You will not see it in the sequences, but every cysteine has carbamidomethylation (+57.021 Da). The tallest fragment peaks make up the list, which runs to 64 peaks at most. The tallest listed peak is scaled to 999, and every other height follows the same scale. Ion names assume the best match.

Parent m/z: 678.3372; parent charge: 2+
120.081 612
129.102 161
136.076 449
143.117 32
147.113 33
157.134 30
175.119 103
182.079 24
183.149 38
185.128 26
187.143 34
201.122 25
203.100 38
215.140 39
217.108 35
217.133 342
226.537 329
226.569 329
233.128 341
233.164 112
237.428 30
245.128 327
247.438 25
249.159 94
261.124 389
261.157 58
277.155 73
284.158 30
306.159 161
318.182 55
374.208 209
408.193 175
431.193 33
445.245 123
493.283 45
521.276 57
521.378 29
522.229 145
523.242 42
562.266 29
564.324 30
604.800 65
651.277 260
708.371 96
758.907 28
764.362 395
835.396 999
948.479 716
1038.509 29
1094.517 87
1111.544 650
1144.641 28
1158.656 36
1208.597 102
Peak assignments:
175.119 → y1
306.159 → y2
522.229 → y4
651.277 → y5
764.362 → y6
835.396 → y7
948.479 → y8
1111.544 → y9
1208.597 → y10
604.800 → y10^2
245.128 → b2
408.193 → b3
521.276 → b4
1094.517 → y9-NH3
217.133 → a2
493.283 → a4
157.134 → internal-LA-CO
185.128 → internal-LA
233.128 → internal-PY-CO
249.159 → internal-YL-CO
261.124 → internal-PY
277.155 → internal-YL
374.208 → internal-PYL
445.245 → internal-PYLA
120.081 → imm(F)
136.076 → imm(Y)
Possible sequences:
1. FPYLAIESEMR (99%)
Molecular formula: C62H94N14O18S; Precursor error: +0.5 ppm; Backbone bonds with an ion: 9 of 10; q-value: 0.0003; Protein match: DUF1722 domain-containing protein (CBS1_05720, A0ABX5QSY3); Organism: Fervidobacterium changbaicum; Measured neutral mass: 1354.660 Da; Residues the ladder does not order: S8-E9

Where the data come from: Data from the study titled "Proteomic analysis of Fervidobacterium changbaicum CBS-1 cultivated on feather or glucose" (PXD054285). The sample was obtained from Fervidobacterium changbaicum. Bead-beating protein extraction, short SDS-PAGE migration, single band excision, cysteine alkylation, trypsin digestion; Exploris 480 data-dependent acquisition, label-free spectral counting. For digestion, trypsin was used. For these measurements the instrument was Orbitrap Exploris 480.